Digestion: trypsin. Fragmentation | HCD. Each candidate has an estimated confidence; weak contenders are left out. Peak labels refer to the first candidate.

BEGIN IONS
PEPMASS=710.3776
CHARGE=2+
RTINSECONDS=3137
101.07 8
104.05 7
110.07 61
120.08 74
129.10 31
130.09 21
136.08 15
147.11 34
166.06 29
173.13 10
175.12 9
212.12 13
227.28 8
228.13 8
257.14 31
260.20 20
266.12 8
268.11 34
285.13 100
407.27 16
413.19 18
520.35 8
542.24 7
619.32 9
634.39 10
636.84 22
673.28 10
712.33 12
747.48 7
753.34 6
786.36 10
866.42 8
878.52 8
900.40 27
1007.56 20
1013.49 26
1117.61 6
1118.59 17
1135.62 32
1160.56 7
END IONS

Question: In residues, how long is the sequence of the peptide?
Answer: 11 residues long.

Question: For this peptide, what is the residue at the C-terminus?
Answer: Residue: lysine (K).

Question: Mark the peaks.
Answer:
ion	m/z
y1+ +K	147.11
y2+ +L	260.20
y3+ +F	407.27
y4+ +L	520.35
y5+ +N	634.39
y6+ +L	747.48
y7+ +M	878.52
y8+ +E	1007.56
y9+ +Q	1135.62
y10++ +H	636.84
b2+ +FH	285.13
b3+ +Q	413.19
b4+ +E	542.24
b5+ +M	673.28
b6+ +L	786.36
b7+ +N	900.40
b8+ +L	1013.49
b9+ +F	1160.56
y1-H2O+	129.10
y1-NH3+	130.09
y9-H2O+	1117.61
y9-NH3+	1118.59
a2+	257.14
int LN	228.13
int HQ	266.12
immonium Q	101.07
immonium M	104.05
immonium H	110.07
immonium F	120.08

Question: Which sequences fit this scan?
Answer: FHQEMLNLFLK (prob. 99%)

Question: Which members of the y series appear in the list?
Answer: y1, y2, y3, y4, y5, y6, y7, y8, y9 and y10.

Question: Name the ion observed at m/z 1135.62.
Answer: The peak at m/z 1135.62 is the ion y9+, which here means the last 9 residues (QEMLNLFLK), charge 1+.

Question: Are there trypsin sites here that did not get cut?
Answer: Count: 0.